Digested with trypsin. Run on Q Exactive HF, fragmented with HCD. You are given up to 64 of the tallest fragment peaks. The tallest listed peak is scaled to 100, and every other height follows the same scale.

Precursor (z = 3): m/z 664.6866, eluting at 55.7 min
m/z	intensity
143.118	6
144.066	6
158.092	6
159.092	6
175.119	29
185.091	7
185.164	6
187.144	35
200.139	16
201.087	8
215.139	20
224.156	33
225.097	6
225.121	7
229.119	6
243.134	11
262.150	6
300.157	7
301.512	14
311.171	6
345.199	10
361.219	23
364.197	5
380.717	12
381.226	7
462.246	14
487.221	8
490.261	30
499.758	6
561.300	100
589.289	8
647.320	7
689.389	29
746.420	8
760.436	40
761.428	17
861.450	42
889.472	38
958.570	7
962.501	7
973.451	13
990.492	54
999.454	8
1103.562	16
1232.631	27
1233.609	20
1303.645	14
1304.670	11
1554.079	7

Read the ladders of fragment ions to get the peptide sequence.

The precursor sits at m/z 664.6866 with charge 3+, so the neutral mass is 1991.038 Da.

Series: y; read from: C-terminus; start: water plus a proton (19.018):
y1 175.119: +156.101 = R
y2 262.150: +87.031 = S
y3 361.219: +99.069 = V
y4 490.261: +129.042 = E
y5 561.300: +71.039 = A
y6 689.389: +128.089 = K
y7 760.436: +71.047 = A
y8 889.472: +129.036 = E
Taking the last y ion from MH+ leaves 1102.57 = an open gap

b ladder, starting at 1.007 for a proton, read from the N-terminus:
b2 215.139: +214.132 = possibly L/I + T (order not shown)
b? 746.420: +531.281 = an open gap
b? 861.450: +115.030 = D
b? 990.492: +129.042 = E
b? 1103.562: +113.070 = L/I
b? 1303.645: +200.083 = possibly A + E (order not shown)

Combined: <gap 214.132><gap 531.281>DELEAKAEVSR. These steps give only the mass of each gap. Mass does not tell L from I, so L stands for either.

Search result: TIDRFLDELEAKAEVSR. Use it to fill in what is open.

Gap 214.132 -> TI (214.132)
Gap 531.281 -> DRFL (531.281)
Whole peptide: calculated 1991.032 Da, measured 1991.038.

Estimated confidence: 99%
Fragment annotation:
- 158.092: y1-NH3
- 175.119: y1
- 187.144: a2
- 200.139: AK internal
- 201.087: EA internal
- 215.139: b2
- 225.121: EL-H2O internal
- 229.119: ID internal
- 243.134: EL internal
- 262.150: y2
- 300.157: AEV internal
- 345.199: y6++
- 361.219: y3
- 380.717: y7++
- 490.261: y4
- 561.300: y5
- 689.389: y6
- 746.420: b6
- 760.436: y7
- 861.450: b7
- 889.472: y8
- 973.451: b8-NH3
- 990.492: b8
- 1103.562: b9
- 1232.631: b10
- 1303.645: b11